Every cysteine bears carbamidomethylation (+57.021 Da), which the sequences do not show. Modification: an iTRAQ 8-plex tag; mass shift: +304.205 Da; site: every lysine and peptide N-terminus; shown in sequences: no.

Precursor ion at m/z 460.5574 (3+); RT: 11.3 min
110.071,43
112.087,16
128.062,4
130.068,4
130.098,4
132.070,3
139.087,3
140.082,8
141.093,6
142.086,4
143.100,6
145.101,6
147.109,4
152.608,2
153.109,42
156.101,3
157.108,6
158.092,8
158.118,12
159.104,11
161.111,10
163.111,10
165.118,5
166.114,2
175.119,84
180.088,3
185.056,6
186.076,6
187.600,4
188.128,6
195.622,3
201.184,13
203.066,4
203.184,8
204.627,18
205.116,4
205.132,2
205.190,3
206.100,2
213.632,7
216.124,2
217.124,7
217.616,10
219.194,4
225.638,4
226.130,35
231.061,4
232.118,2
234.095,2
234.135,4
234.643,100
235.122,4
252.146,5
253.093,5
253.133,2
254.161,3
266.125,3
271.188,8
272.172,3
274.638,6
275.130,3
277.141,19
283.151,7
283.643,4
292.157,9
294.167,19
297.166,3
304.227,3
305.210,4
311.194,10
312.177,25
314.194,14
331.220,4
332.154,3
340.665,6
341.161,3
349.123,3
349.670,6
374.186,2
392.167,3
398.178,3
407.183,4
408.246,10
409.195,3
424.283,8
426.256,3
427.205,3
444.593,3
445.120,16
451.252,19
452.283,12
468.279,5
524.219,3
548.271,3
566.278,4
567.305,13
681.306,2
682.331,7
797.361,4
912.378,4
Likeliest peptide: FDDDDHRR, 0.99
Mods: only the fixed ones; Formula: C50[13C]7H86N19[15N]O20; Calculated monoisotopic mass: 1378.6532 Da; Precursor mass error: -2.1 ppm; Backbone bonds with an ion: 7 of 7; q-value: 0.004; Neutral mass: 1378.650 Da
Marked peaks:
ion	m/z
immonium H	110.07
immonium R-NH3	112.09
y1-H2O	157.11
y1-NH3	158.09
y2++	166.11
y1	175.12
int. DD-CO	203.07
y3-NH3++	226.13
int. DD	231.06
y3++	234.64
int. DH	253.09
y4-H2O++	283.15
y4-NH3++	283.64
y4++	292.16
int. HR	294.17
cleaved tag	305.21
y2-NH3	314.19
y2	331.22
y5-H2O++	340.67
y5-NH3++	341.16
y5++	349.67
y6-H2O++	398.18
y6++	407.18
int. DHR	409.20
a1	424.28
y3-NH3	451.25
b1	452.28
y3	468.28
int. DDHR	524.22
y4-NH3	566.28
b2	567.31
y5-NH3	681.31
b3	682.33
b4	797.36

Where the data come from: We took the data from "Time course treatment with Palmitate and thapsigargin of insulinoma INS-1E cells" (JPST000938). The origin of the sample is Rattus rattus. Experimental condition: material: INS-1E insulinoma cells; strain: INS-1E. Protease: trypsin. Data were collected with HCD fragmentation on LTQ Orbitrap Velos.